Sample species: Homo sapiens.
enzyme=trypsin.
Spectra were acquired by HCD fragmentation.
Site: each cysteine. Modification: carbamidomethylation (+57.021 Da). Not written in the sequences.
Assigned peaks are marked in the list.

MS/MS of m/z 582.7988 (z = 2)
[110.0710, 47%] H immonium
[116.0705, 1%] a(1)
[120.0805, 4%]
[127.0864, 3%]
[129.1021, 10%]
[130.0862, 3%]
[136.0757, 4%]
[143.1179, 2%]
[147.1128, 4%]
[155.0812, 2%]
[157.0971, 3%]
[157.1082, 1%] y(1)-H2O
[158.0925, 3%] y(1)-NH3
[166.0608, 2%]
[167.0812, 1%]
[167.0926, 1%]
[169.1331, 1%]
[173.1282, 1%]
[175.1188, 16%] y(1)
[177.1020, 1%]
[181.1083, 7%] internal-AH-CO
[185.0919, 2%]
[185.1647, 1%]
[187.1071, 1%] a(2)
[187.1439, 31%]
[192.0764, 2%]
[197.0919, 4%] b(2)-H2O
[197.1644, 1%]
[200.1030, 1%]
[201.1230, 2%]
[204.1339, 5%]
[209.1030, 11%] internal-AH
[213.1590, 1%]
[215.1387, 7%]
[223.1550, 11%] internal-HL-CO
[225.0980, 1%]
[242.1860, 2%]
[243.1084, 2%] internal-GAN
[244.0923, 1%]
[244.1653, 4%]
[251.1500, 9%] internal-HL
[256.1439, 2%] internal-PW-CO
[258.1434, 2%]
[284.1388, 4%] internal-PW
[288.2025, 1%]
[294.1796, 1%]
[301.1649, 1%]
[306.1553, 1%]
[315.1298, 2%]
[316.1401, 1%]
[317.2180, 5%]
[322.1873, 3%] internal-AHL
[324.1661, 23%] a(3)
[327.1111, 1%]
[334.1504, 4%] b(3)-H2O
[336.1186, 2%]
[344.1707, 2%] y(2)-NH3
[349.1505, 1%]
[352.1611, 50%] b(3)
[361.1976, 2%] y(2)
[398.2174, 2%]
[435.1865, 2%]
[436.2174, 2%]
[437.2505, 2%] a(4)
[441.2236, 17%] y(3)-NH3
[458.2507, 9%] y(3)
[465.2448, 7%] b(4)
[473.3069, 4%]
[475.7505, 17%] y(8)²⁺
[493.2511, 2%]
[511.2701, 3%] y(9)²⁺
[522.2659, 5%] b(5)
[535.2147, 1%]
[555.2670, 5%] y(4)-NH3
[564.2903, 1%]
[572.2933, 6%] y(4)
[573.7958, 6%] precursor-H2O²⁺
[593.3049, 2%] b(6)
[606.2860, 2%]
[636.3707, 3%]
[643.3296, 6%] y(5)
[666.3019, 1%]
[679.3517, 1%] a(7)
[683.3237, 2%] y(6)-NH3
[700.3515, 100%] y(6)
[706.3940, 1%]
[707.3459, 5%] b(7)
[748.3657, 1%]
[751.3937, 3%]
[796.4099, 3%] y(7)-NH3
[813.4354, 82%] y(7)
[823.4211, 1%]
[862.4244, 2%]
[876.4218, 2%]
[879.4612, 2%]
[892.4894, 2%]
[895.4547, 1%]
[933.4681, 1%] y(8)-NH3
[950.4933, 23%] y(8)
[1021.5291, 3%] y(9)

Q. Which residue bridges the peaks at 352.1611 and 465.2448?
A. Taking the difference yields 113.0837, in agreement with leucine or isoleucine (L/I), residue mass 113.0841.

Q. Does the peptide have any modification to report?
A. Yes. Mods: acetylation on the N-terminus.

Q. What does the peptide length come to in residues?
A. Its length is 10 residues.

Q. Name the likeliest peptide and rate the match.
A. [Acetyl]-TAHLGANPWR
Match probability: 0.99

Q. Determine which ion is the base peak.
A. Ion y(6) is the peak at m/z 700.3515: the last 6 residues (GANPWR), charge 1+.

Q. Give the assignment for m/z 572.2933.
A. The ion y(4) gives the peak at m/z 572.2933; it corresponds to the last 4 residues (NPWR), charge 1+.

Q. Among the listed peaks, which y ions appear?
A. y1, y2, y3, y4, y5, y6, y7, y8 and y9.

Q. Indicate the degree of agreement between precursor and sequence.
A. Theoretical m/z = 582.7991, thus error = -0.5 ppm.